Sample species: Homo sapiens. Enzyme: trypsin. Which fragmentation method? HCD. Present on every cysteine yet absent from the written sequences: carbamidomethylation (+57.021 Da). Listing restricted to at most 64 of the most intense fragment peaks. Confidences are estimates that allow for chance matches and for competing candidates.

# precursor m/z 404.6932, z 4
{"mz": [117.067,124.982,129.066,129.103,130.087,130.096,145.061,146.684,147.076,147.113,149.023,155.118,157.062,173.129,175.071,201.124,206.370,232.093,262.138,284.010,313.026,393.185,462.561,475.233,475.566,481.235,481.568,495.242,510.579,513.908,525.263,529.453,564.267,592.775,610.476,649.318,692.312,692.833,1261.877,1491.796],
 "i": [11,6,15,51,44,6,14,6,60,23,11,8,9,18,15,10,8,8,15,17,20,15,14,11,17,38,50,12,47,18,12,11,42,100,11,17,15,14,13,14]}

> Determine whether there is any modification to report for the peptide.
None to report.

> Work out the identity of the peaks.
int. SG-CO (117.067), y1-H2O (129.103), y1-NH3 (130.087), int. SG (145.061), a2 (147.076), y1 (147.113), b2-H2O (157.062), int. SL-CO (173.129), b2 (175.071), int. SL (201.124), b3 (232.093), y2 (262.138), y3 (393.185), b10-NH3^2 (475.233), y13^3 (481.235), y13^3 iso1 (481.568), y9^2 (564.267), y10^2 (592.775), y11^2 (649.318), y12^2 (692.833)

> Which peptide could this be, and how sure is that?
#1 SSGSLGHRPSQEMDK [99%]

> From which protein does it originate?
Centrosomal protein of 170 kDa (CEP170, Q5SW79), residues 463 to 477.